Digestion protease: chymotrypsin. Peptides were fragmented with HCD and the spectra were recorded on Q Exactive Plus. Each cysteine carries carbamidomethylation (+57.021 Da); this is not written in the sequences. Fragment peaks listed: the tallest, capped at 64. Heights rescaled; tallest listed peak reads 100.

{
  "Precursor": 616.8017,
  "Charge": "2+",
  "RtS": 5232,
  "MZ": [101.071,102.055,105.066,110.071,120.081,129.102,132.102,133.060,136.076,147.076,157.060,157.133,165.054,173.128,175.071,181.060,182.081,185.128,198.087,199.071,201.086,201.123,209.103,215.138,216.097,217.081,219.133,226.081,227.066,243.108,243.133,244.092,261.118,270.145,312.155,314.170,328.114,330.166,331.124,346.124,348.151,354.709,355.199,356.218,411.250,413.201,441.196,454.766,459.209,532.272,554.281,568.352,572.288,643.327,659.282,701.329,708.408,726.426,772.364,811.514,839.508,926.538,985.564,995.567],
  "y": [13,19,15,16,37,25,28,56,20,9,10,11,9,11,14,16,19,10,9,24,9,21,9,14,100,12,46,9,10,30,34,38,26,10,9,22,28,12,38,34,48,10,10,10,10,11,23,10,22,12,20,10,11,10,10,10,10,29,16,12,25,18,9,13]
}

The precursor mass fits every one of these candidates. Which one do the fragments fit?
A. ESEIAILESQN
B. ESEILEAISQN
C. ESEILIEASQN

B, that is, ESEILEAISQN.

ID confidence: 99%
Interpreted peaks: 101.071 is immonium Q; 102.055 is a1; 133.060 is y1; 199.071 is b2-H2O; 217.081 is b2; 243.108 is y2-H2O; 244.092 is y2-NH3; 261.118 is y2; 312.155 is int. SEI-H2O; 314.170 is int. LEA; 328.114 is b3-H2O; 330.166 is int. SEI; 331.124 is y3-NH3; 346.124 is b3; 348.151 is y3; 356.218 is int. EIL; 441.196 is b4-H2O; 459.209 is b4; 532.272 is y5; 554.281 is b5-H2O; 572.288 is b5; 701.329 is b6; 772.364 is b7